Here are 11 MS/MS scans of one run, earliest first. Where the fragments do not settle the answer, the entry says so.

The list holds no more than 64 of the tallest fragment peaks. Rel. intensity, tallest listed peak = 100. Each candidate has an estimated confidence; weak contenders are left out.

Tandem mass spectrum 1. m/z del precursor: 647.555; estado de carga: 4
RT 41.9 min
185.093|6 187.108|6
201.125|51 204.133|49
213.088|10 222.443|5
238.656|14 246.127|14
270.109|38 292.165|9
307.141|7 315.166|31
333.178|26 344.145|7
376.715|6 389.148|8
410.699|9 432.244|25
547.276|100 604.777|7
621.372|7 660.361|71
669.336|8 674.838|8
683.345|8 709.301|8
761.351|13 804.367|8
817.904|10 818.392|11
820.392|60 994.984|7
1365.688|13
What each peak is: 185.093 int. PD-CO | 187.108 y2-NH3 | 201.125 b2 | 204.133 y2 | 213.088 int. PD | 270.109 int. PDG | 315.166 y3-H2O | 333.178 y3 | 344.145 int. DVE | 410.699 y7^2+ | 432.244 y4 | 547.276 y5 | 660.361 y6 | 674.838 b11-NH3^2+ | 683.345 b11^2+ | 817.904 b14^2+ | 820.392 y7 | 1365.688 b11
Interpretation: TVYKMEKDEQIPDGMC[Carbamidomethyl]IDVEGK at M+2, probability 0.90

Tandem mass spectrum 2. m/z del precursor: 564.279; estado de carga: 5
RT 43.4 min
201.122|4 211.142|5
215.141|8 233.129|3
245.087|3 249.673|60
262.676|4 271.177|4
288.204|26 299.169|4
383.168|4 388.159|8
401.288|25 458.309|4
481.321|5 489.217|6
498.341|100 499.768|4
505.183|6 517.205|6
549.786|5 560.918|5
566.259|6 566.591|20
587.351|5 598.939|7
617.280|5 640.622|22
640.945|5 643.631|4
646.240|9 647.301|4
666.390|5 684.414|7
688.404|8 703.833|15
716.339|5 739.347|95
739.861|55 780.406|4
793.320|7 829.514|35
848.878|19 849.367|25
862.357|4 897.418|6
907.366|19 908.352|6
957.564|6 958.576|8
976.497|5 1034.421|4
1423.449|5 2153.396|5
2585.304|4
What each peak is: 249.673 y4^2+ | 271.177 y2-NH3 | 288.204 y2 | 388.159 b3 | 401.288 y3 | 481.321 y4-NH3 | 498.341 y4 | 517.205 b4 | 646.240 b5 | 666.390 y6-H2O | 684.414 y6 | 793.320 b6 | 907.366 b7
Interpretation: SYHEEFNPPKEAMKDDITGEPLIR at M+1, probability 0.90

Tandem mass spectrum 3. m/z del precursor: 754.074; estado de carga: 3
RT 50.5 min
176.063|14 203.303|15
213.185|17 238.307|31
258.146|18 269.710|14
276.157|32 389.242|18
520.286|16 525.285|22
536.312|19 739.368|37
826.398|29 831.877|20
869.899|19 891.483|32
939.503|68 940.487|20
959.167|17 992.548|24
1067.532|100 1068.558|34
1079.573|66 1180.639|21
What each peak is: 258.146 y2-H2O | 276.157 y2 | 389.242 y3 | 525.285 b9-H2O^2+ | 536.312 y4 | 826.398 b7 | 891.483 y8 | 939.503 b8 | 992.548 y9 | 1067.532 b9 | 1079.573 y10 | 1180.639 b10
Interpretation: LSQPRDEIQISTGNALFIEK at M+1, probability 0.90

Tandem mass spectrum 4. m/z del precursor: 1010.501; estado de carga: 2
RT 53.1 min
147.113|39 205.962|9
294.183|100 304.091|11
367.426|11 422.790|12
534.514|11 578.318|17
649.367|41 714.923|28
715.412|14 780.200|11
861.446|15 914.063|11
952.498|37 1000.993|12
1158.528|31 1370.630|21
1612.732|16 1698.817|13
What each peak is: 147.113 y1 | 294.183 y2 | 304.091 b3 | 578.318 y5 | 649.367 y6 | 861.446 y8 | 952.498 y18^2+ | 1000.993 precursor-H2O^2+ | 1370.630 b13 | 1612.732 b16
Interpretation: DGMSAEGLLRQPDAGNIFK at M+1, probability 0.90

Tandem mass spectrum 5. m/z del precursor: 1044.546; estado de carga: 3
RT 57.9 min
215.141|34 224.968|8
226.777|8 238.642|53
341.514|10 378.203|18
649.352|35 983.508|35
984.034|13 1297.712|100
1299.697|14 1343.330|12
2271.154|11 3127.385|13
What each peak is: 215.141 b2 | 378.203 b3 | 649.352 y13^2+ | 1297.712 y13
Interpretation: TIYVSGQIGMDPSSGQLVPGGVAEEAKQALK at M+1, probability 0.55 / TIYVSGQIGMDPSSGQ[Deamidated]LVPGGVAEEAKQALK, probability 0.05 / something else, probability 0.40
The extra dalton could be deamidation or an isotope peak.

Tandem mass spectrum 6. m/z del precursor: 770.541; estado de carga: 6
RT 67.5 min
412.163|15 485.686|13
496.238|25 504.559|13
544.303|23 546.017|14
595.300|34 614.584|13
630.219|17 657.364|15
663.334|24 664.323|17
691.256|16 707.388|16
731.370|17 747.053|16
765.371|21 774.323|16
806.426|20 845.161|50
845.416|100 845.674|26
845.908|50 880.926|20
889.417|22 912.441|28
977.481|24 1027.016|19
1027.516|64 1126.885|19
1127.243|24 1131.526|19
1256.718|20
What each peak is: 496.238 b4 | 595.300 b5 | 664.323 b6-H2O | 765.371 b7-H2O | 889.417 y6 | 912.441 b8 | 977.481 y16^2+ | 1027.016 y17^2+ | 1027.516 y17^2+ isotope
Interpretation: HNIMVSTEWAAPNVFKDGFNPAHVEAGLYGSHIHVWDWQR at M+2, probability 0.40 / HNIMVSTEWAAPN[Deamidated]VFKDGFNPAHVEAGLYGSHIHVWDWQR at M+1, probability 0.10 / HNIMVSTEWAAPNVFKDGFN[Deamidated]PAHVEAGLYGSHIHVWDWQR at M+1, probability 0.05 / something else, probability 0.45
The extra dalton could be deamidation or an isotope peak.

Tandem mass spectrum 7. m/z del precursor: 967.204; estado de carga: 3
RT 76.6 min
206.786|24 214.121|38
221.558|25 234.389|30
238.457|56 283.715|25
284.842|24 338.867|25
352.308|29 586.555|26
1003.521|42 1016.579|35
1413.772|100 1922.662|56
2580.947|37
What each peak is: 1003.521 y9 | 1016.579 b9 | 1413.772 y13
Interpretation: RVLVQVSYAIGVAEPLSISIFTYGTSK at M+1, probability 0.60 / something else, probability 0.40

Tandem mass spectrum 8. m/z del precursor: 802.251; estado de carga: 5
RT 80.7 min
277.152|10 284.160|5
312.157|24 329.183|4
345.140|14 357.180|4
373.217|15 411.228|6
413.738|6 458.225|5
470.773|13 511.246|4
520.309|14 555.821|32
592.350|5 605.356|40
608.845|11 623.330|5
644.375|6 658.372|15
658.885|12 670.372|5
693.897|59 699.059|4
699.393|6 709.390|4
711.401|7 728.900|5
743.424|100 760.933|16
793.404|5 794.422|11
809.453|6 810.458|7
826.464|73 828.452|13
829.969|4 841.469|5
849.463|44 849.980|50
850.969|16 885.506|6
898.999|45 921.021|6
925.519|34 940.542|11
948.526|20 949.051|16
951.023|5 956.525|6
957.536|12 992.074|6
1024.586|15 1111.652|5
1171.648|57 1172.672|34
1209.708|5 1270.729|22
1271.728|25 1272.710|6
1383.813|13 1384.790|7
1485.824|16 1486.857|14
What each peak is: 277.152 b2 | 345.140 int. TGAD | 373.217 b10^3+ | 413.738 y7^2+ | 592.350 y5 | 608.845 b11^2+ | 623.330 int. PHQFI | 658.372 b12^2+ | 693.897 b13^2+ | 699.059 b20^3+ | 699.393 b20^3+ isotope | 743.424 b14^2+ | 809.453 b7 | 810.458 b7 isotope | 826.464 y7 | 849.463 b16^2+ | 898.999 b17^2+ | 921.021 y17^2+ | 925.519 y8 | 948.526 b18^2+ | 956.525 y18^2+ | 992.074 y19^2+ | 1024.586 y9 | 1171.648 y10 | 1270.729 y11 | 1271.728 y11 isotope | 1383.813 y12
Interpretation: YLPGHKLPPNVVAVPDVVQAATGADILVFVVPHQFIGK at M+1, probability 0.90 / YLPGHKLPPNVVAVPDVVQ[Deamidated]AATGADILVFVVPHQFIGK, probability 0.05
The extra dalton could be deamidation or an isotope peak.

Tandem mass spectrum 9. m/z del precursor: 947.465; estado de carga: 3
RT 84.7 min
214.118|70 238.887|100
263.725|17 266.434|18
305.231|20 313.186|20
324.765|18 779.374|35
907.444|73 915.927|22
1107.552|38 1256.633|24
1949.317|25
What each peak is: 214.118 b2 | 313.186 b3 | 779.374 y6 | 907.444 y7 | 1107.552 y9
Interpretation: VNVLDEDTLVMNLEFTVQETTC[Carbamidomethyl]LR at M+1, probability 0.50 / VNVLDEDTLVMN[Deamidated]LEFTVQETTC[Carbamidomethyl]LR, probability 0.10 / something else, probability 0.40
The extra dalton could be deamidation or an isotope peak.

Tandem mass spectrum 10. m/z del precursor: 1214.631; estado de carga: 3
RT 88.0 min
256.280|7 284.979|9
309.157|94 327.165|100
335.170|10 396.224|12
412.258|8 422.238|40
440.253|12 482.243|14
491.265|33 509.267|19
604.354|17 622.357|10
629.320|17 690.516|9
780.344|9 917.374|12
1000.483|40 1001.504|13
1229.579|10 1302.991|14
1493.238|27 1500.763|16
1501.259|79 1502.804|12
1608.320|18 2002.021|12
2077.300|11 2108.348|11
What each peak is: 335.170 y3 | 482.243 y4 | 509.267 b5-H2O | 629.320 y5 | 1000.483 y9 | 1608.320 y28^2+
Interpretation: SLPQTVPLLNFNRPFM[Oxidation]LVITDNNGQSVFFMGK at M+1, probability 0.50 / something else, probability 0.50

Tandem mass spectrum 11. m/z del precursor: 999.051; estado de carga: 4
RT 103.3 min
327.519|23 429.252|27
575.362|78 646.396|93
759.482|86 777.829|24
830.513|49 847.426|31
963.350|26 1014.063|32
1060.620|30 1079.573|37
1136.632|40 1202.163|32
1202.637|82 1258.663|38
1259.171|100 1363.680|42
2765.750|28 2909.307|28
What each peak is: 429.252 int. IAPF | 575.362 y5 | 646.396 y6 | 759.482 y7 | 830.513 y8 | 1060.620 y10 | 1136.632 b20^2+ | 1202.163 b21^2+ | 1258.663 y12-H2O
Interpretation: FVPMSAKLDPLIIAFDRPFLMIISDTETAIAPFLAK at M+1, probability 0.60 / something else, probability 0.40

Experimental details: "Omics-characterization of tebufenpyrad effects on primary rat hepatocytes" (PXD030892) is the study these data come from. The sample was obtained from Rattus norvegicus. The study examines how the pesticide and mitochondrial complex I inhibitor tebufenpyrad affects liver cells using proteomics. Primary rat hepatocytes were exposed for 24 hours to tebufenpyrad or a DMSO solvent control in triplicate, and both cell lysates and culture media (secretome) were analysed. Cells lysed in IP lysis buffer; media proteins acetone-precipitated; urea denaturation, TCEP reduction, iodoacetamide alkylation, trypsin digestion, C18 tip desalting; LC-MS/MS on Q Exactive. Digested with trypsin. The measurements were made on Q Exactive.